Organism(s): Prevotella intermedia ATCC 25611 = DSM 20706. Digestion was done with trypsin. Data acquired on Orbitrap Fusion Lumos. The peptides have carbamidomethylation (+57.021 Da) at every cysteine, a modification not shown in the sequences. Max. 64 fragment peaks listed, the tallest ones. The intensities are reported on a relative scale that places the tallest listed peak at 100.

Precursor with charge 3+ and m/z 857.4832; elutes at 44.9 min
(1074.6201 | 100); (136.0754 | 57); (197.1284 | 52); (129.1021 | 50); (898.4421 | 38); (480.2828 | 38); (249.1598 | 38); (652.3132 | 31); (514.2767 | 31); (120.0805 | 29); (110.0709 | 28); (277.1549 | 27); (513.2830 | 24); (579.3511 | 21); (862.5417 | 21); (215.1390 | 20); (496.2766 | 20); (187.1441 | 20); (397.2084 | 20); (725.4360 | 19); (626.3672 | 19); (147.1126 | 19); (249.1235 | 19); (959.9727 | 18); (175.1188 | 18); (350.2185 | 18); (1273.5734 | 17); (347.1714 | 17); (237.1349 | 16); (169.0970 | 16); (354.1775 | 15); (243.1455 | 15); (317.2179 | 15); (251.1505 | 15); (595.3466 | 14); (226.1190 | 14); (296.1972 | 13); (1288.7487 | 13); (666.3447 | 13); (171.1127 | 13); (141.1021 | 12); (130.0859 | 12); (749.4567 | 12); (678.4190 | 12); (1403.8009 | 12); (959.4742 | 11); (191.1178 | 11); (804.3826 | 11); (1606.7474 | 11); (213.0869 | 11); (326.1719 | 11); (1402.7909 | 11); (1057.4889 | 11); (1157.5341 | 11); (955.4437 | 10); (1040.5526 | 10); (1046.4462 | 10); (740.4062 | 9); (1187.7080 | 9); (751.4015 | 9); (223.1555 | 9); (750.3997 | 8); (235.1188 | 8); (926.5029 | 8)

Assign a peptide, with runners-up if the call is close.
YIVHLVSNNKNTLPDLAVVYGLK
Confidence: 0.99
Lower-ranked matches: -

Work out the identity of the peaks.
147.1126 = y1; 317.2179 = y3; 480.2828 = y4; 579.3511 = y5; 678.4190 = y6; 749.4567 = y7; 862.5417 = y8; 1074.6201 = y10; 1187.7080 = y11; 1288.7487 = y12; 1402.7909 = y13; 277.1549 = b2; 513.2830 = b4; 626.3672 = b5; 725.4360 = b6; 926.5029 = b8; 1040.5526 = b9; 129.1021 = y1-18; 130.0859 = y1-17; 740.4062 = b13-17(2+); 249.1598 = a2; 171.1127 = AV internal; 187.1441 = TL-28 internal; 197.1284 = TL-18 internal; 213.0869 = PD internal; 215.1390 = TL internal; 223.1555 = HL-28 internal; 237.1349 = VH internal; 243.1455 = NK internal; 251.1505 = HL internal; 326.1719 = LPD internal; 350.2185 = IVH internal; 397.2084 = PDLA internal; 496.2766 = PDLAV internal; 595.3466 = PDLAVV internal; 110.0709 = imm. H; 136.0754 = imm. Y; 1403.8009 = y13 13C